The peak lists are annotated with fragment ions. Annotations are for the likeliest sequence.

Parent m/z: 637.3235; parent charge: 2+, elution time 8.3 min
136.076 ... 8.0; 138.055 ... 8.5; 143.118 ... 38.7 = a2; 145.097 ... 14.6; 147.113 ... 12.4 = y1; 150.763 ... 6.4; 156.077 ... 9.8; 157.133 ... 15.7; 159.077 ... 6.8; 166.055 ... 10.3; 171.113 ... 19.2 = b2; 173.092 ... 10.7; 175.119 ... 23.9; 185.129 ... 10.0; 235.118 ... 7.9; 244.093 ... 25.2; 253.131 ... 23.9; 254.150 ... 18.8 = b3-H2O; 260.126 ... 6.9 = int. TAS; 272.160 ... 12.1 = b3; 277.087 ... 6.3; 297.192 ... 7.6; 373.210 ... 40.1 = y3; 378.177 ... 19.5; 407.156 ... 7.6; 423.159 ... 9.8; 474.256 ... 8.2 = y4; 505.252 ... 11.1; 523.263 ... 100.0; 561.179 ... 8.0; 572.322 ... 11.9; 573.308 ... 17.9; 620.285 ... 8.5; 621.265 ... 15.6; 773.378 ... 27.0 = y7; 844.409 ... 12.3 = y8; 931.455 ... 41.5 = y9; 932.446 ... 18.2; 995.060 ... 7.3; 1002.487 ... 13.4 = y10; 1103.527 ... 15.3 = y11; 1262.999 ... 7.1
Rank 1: AVTASAGNQTPEK, near certain
Mods: none
Formula: C52H88N16O21
Bond coverage: 8 of 12
Observed mass: 1272.632 Da
Stretches of unproven order: A1-V2, G7-Q9, P11-E12

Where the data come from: Protease used: trypsin. Instrument = Orbitrap Exploris 240; fragmentation = HCD.